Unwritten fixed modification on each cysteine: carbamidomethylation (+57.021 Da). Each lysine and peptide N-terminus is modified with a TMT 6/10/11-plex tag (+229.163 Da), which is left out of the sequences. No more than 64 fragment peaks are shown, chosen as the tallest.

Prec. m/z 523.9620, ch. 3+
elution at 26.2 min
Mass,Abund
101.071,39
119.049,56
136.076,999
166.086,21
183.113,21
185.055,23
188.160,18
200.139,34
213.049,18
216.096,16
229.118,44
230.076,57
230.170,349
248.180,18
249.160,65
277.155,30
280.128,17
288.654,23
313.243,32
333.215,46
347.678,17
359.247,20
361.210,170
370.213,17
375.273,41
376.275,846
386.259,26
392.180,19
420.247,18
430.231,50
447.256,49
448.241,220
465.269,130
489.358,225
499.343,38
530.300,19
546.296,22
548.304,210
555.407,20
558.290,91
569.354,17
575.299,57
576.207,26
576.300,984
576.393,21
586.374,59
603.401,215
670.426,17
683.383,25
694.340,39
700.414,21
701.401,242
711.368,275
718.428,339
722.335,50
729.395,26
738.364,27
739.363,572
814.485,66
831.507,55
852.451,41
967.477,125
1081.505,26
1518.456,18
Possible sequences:
1) MSQYLDNLK	0.99
Elemental formula: C64[13C]8H118N14[15N]2O20S
Theoretical neutral mass: 1568.8638 Da
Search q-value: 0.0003
Species: Gallus gallus
Neutral mass: 1568.864 Da
Residues the ladder does not order: none
What each peak is:
136.08,Y immonium
576.30,b3
376.28,y1
739.36,b4
230.17,intact tag
718.43,y4
711.37,a4
701.40,y4-NH3
489.36,y2
448.24,b2
603.40,y3
548.30,a3
361.21,b1
967.48,b6
558.29,b3-H2O
814.49,y5-NH3
249.16,YL-CO internal
586.37,y3-NH3
230.08,DN internal
831.51,y5
722.34,b4-NH3
430.23,b2-H2O
333.22,a1
229.12,LD internal
852.45,b5
101.07,Q immonium
277.16,YL internal
700.41,y4-H2O
359.25,y1-NH3
392.18,YLD internal
420.25,a2
216.10,SQ internal

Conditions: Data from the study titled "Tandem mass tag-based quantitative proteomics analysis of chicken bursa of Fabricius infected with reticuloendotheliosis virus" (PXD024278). In terms of species, the sample is from Gallus gallus. Recorded for this sample: strain: specific-pathogen-free chicken; material: bursa of Fabricius; fraction: 8. Proteins were proteolysed with trypsin. Precursors were fragmented using HCD; instrument: Q Exactive Plus.